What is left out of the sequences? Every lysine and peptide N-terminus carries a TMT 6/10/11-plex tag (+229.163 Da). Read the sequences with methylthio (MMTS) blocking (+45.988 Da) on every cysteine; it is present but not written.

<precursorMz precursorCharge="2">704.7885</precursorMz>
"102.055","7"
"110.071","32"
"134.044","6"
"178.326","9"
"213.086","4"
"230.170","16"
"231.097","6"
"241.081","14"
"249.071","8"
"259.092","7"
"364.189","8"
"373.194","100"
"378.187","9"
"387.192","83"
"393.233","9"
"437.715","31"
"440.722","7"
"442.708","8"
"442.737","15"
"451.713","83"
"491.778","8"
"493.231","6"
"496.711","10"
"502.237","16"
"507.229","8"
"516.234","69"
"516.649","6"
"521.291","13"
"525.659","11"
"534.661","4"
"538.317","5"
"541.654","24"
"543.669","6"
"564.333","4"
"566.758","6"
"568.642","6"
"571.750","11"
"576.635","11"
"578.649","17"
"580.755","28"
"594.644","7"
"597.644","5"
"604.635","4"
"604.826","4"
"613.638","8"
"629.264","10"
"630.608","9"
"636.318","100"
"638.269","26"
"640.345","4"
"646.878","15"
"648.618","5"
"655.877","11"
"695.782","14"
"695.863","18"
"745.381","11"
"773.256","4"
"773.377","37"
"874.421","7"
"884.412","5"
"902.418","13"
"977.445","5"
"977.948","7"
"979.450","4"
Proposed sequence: YQDHEEEDD
Reliability: 0.99
Chemical formula: C55[13C]4H82N13[15N]O26
Precursor mass error: -0.3 ppm
Bonds covered: 8 of 8
Neutral mass: 1407.562 Da
Fragment matches: b3 (636.318), b4++ (387.192), b5++ (451.713), b6++ (516.234), b4 (773.377), Imm-H (110.071), b7++ (580.755), b8++ (638.269), tag ion (230.170), prec-H2O++ (695.782), int(EE-H2O) (241.081), b2 (521.291), b5 (902.418), a4 (745.381), b7-H2O++ (571.750), b8-H2O++ (629.264), b1 (393.233), b4-H2O++ (378.187), y2 (249.071), b5-H2O++ (442.708), b6-H2O++ (507.229), Imm-E (102.055), int(EE) (259.092), a5 (874.421), int(EE-CO) (231.097), y1 (134.044), b5-H2O (884.412), y6 (773.256)

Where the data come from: Biological source: Mus musculus. Sample details: strain: C57BL/6J; material: quadriceps muscle; extract: TiO2 phosphopeptide enrichment (acetyl-lysine flow-through); sex: female; mixed groups: young, aged, aged + Corylin, pooled reference. Proteins were proteolysed with trypsin. Instrument of acquisition: Orbitrap Fusion Lumos.